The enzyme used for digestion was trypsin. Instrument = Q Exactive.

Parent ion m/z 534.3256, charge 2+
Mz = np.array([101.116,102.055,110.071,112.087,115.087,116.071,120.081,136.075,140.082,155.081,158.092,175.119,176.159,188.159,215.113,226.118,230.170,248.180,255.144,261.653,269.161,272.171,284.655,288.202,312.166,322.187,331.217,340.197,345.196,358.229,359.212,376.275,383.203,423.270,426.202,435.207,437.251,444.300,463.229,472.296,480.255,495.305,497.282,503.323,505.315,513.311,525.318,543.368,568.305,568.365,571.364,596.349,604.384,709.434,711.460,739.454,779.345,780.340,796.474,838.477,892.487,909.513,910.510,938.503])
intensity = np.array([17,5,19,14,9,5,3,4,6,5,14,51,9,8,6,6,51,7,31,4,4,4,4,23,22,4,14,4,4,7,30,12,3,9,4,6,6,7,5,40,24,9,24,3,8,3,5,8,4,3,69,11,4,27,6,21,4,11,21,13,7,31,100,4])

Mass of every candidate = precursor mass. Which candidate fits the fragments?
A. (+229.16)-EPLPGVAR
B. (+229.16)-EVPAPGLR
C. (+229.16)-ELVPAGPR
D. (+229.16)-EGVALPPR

(C)
Counting the matched b and y ions gives 3 for A, 5 for B, 10 for C and 5 for D.

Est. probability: 0.99
Ions assigned: E immonium = 102.06; R-NH3 immonium = 112.09; internal GP = 155.08; y1-NH3 = 158.09; y1 = 175.12; internal PAG = 226.12; cleaved tag = 230.17; y2-NH3 = 255.14; y2 = 272.17; y3-NH3 = 312.17; a1 = 331.22; b1 = 359.21; y4-NH3 = 383.20; a2 = 444.30; b2 = 472.30; y5-NH3 = 480.26; y5 = 497.28; p-H2O++ = 525.32; a3 = 543.37; b3 = 571.36; y6 = 596.35; y7 = 709.43; a5 = 711.46; b5 = 739.45; b6 = 796.47